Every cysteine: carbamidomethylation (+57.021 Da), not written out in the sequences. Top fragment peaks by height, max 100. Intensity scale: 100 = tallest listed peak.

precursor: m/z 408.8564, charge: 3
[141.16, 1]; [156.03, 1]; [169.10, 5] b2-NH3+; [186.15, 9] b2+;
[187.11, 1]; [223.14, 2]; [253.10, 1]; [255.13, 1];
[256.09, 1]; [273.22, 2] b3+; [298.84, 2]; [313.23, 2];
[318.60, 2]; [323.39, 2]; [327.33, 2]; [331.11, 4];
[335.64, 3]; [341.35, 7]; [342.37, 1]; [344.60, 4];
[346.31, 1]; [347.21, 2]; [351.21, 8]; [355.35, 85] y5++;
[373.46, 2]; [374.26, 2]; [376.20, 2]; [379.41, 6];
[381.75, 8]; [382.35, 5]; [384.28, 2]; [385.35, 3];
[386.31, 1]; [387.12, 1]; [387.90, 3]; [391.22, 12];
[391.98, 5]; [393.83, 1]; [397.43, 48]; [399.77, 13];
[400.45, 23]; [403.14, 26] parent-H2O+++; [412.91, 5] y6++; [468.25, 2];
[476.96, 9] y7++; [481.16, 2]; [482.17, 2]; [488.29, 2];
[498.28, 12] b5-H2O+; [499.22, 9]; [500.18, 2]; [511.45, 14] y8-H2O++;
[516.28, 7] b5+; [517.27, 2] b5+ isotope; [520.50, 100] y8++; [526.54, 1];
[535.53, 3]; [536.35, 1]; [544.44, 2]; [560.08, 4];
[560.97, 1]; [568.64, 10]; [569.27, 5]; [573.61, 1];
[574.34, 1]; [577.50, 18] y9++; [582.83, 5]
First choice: ANSQDIRHM[+15.9949]H
Estimated probability: 0.99
Other contenders: none
Theoretical neutral mass: 1223.5466 Da | Precursor mass error: +0.7 ppm | Intensity explained: 55% | Bond coverage: 5 of 9 | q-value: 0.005 | Source protein: Pro-epidermal growth factor (EGF, P01133) | Peptide ends: one end was not made by the enzyme | Order not shown by the fragments: I6-H10

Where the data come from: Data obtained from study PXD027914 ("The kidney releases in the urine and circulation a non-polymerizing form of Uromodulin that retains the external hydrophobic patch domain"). The sample was prepared from Homo sapiens. The sample: method: Orbitrap Fusion Lumos, chymotrypsin digest, CID. The enzyme used for digestion was chymotrypsin. Peptides were fragmented with CID. MS2 resolution: low (0.5 m/z tolerance).